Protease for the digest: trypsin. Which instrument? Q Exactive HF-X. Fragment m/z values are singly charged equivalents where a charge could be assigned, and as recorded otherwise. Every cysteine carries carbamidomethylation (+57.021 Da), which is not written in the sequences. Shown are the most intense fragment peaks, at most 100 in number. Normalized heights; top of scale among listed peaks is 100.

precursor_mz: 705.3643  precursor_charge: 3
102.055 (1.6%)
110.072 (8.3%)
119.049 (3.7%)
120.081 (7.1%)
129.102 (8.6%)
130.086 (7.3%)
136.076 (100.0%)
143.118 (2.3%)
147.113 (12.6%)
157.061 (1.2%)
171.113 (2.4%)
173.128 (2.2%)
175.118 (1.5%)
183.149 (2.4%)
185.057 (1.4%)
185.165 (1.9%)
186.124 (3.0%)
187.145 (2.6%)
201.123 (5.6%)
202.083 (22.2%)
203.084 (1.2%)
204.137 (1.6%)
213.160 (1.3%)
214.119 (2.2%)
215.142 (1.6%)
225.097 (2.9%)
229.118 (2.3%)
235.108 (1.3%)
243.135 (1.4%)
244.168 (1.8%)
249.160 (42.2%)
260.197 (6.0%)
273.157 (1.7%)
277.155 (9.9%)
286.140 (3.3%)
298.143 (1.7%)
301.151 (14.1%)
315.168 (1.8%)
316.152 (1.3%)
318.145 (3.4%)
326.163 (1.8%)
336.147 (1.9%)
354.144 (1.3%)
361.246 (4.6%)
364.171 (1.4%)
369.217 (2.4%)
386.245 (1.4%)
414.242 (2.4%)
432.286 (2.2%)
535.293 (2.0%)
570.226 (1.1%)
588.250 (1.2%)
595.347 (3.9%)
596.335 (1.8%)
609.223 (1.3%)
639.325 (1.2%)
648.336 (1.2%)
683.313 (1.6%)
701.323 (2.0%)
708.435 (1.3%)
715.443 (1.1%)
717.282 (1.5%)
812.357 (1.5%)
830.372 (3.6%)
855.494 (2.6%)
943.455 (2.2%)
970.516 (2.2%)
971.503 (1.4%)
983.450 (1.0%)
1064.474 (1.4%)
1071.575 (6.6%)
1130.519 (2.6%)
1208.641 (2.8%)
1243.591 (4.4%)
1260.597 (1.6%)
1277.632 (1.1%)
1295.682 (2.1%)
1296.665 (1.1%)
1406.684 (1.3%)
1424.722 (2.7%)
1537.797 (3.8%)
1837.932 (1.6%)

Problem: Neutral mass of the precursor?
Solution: Neutral mass = 3 × (m/z − 1.00728) = 2113.071 Da.

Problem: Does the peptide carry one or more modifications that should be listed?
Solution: Nope.

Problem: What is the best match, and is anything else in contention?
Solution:
#1 YLSNVIESHTDFIYATIK (confidence 99%)

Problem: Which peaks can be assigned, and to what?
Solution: y1 147.113, y2 260.197, y3 361.246, y4 432.286, y5 595.347, y6 708.435, y7 855.494, y8 970.516, y9 1071.575, y10 1208.641, y11 1295.682, y11^2 648.336, y12 1424.722, y13 1537.797, y16 1837.932, b2 277.155, b12 1406.684, y1-H2O 129.102, y1-NH3 130.086, y11-H2O 1277.632, y11-H2O^2 639.325, a2 249.160, internal-LS-CO 173.128, internal-VI-CO 185.165, internal-NV-CO 186.124, internal-TI-CO 187.145, internal-LS 201.123, internal-SN 202.083, internal-VI 213.160, internal-NV 214.119, internal-TI 215.142, internal-SH 225.097, internal-YA 235.108, internal-IE 243.135, internal-SNV 301.151, internal-LSN 315.168, internal-ESH 354.144, E immonium 102.055, H immonium 110.072, F immonium 120.081, Y immonium 136.076, internal-SN isotope 203.084

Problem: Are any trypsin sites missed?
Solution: No missed cleavages.